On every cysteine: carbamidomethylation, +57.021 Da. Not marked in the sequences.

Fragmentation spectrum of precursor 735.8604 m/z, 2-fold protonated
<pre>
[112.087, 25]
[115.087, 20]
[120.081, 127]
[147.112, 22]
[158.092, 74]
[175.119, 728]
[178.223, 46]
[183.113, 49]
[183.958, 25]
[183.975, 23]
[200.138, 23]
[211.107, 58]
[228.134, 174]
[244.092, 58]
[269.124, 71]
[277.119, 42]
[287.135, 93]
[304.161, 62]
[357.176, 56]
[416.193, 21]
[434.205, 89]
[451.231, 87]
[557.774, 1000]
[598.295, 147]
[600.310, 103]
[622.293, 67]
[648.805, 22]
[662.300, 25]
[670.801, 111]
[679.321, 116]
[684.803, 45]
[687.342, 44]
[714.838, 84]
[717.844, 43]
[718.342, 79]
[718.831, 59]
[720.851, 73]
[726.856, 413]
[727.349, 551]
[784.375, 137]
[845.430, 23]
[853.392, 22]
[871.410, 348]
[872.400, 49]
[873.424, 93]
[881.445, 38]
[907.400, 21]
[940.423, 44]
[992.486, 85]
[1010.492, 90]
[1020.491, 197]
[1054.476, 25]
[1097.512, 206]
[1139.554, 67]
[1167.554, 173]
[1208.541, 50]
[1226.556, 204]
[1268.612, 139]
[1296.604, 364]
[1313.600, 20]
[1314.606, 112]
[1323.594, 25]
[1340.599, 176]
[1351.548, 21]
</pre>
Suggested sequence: INESRSWFFER
Confidence in the match: 0.99
Mods: none; Molecular formula: C67H95N19O19; Theoretical neutral mass: 1469.7052 Da; Share of listed intensity explained: 86%; Bond coverage: 9 of 10; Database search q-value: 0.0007; Observed mass: 1469.706 Da; Residues whose order the peaks leave open: S4-R5
Fragment assignments: 175.119 is y_1, 304.161 is y_2, 451.231 is y_3, 598.295 is y_4, 784.375 is y_5, 871.410 is y_6, 557.774 is y_8^2, 622.293 is y_9^2, 679.321 is y_10^2, 228.134 is b_2, 357.176 is b_3, 600.310 is b_5, 687.342 is b_6, 873.424 is b_7, 1020.491 is b_8, 1167.554 is b_9, 1296.604 is b_10, 648.805 is b_10^2, 158.092 is y_1-NH3, 287.135 is y_2-NH3, 434.205 is y_3-NH3, 853.392 is y_6-H2O, 1010.492 is y_7-NH3, 1097.512 is y_8-NH3, 1226.556 is y_9-NH3, 1340.599 is y_10-NH3, 670.801 is y_10-NH3^2, 211.107 is b_2-NH3, 200.138 is a_2, 845.430 is a_7, 992.486 is a_8, 1139.554 is a_9, 1268.612 is a_10, 726.856 is p-H2O^2, 727.349 is p-NH3^2, 244.092 is internal NE, 277.119 is internal FE, 112.087 is imm(R-NH3), 120.081 is imm(F), 872.400 is y_6 13C

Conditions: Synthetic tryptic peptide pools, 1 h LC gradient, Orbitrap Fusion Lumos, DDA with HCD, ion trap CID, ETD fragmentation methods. Sample conditions: run type: standard; material: synthetic tryptic peptide pool. Fragmentation = HCD. The sample consists of synthetic peptides.